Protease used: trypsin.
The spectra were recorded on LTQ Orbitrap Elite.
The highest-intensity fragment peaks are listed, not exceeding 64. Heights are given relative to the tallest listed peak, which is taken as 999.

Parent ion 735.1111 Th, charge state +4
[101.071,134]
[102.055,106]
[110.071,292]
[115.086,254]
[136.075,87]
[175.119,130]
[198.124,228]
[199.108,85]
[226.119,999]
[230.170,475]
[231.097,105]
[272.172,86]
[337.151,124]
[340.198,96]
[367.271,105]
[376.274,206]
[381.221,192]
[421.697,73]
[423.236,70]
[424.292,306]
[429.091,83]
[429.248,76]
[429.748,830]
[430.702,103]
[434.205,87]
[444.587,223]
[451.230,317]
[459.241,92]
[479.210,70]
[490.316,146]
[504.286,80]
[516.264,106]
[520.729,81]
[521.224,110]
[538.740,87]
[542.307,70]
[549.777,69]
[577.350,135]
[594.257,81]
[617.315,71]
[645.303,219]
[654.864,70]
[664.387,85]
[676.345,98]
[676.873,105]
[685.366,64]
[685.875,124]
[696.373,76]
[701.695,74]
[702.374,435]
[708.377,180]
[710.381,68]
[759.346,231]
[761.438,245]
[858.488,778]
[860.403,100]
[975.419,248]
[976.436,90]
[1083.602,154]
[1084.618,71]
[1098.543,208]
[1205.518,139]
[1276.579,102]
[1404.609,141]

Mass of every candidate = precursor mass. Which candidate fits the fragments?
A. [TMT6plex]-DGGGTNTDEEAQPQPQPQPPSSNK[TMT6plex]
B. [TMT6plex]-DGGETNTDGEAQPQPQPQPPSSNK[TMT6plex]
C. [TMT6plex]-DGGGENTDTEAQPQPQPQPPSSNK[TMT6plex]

C, namely [TMT6plex]-DGGGENTDTEAQPQPQPQPPSSNK[TMT6plex].

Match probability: 0.99
Peaks accounted for: y6(2+) (429.748), y6 (858.488), whole tag (230.170), internal QPQP (451.230), b8 (975.419), y5 (761.438), b6 (759.346), b5 (645.303), y1 (376.274), y5(2+) (381.221), y8 (1083.602), y2 (490.316), b12 (1404.609), b10 (1205.518), y3 (577.350), imm(Q) (101.071), imm(E) (102.055), b4 (516.264), b7 (860.403), internal PQPQPQ (676.345), b3 (459.241), y4 (664.387), y10(2+) (654.864), y8(2+) (542.307), y11-NH3(2+) (710.381)